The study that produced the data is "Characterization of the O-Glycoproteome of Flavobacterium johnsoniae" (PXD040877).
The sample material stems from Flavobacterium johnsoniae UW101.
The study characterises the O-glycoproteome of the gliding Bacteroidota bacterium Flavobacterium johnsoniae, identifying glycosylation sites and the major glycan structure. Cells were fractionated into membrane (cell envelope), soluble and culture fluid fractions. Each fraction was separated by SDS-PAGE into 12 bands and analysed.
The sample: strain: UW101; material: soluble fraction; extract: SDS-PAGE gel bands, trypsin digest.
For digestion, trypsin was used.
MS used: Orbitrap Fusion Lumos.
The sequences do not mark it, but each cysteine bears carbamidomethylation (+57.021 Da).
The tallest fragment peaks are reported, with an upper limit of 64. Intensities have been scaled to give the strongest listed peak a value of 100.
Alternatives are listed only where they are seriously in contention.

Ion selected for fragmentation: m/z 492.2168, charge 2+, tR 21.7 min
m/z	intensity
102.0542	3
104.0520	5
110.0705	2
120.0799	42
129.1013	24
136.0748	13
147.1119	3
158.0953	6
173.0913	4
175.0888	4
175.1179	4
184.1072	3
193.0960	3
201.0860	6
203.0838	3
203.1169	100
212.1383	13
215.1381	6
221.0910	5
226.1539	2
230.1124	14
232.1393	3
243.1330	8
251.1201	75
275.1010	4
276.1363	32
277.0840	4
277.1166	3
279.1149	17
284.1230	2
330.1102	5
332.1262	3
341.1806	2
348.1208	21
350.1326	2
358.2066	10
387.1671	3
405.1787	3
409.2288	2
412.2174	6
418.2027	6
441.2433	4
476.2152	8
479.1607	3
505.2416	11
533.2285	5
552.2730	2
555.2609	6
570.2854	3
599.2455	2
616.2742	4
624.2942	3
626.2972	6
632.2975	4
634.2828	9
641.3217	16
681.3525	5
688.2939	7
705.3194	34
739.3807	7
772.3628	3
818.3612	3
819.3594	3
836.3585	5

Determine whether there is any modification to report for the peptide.
Yes. To be listed: oxidation on M5.

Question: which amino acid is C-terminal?
Asparagine, symbol N.

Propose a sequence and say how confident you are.
  FMAEM(+15.99)KPN (99%)

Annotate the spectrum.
{"251.1201": "a2+", "120.0799": "F immonium", "705.3194": "y6+", "348.1208": "internal AEM(+15.99)", "279.1149": "b2+", "641.3217": "y6-CH4SO+", "230.1124": "y2+", "505.2416": "y4+", "358.2066": "y3+", "634.2828": "y5+", "476.2152": "internal AEM(+15.99)K", "688.2939": "y6-NH3+", "836.3585": "y7+", "104.0520": "M immonium", "330.1102": "internal AEM(+15.99)-H2O", "441.2433": "y4-CH4SO+", "616.2742": "y5-H2O+", "332.1262": "internal MAE", "405.1787": "internal EM(+15.99)K", "772.3628": "y7-CH4SO+", "387.1671": "internal EM(+15.99)K-H2O", "102.0542": "E immonium", "479.1607": "internal MAEM(+15.99)", "570.2854": "y5-CH4SO+", "341.1806": "y3-NH3+"}

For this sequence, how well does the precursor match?
The computed m/z is 492.2199; the error is therefore -6.3 ppm.

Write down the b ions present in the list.
b2.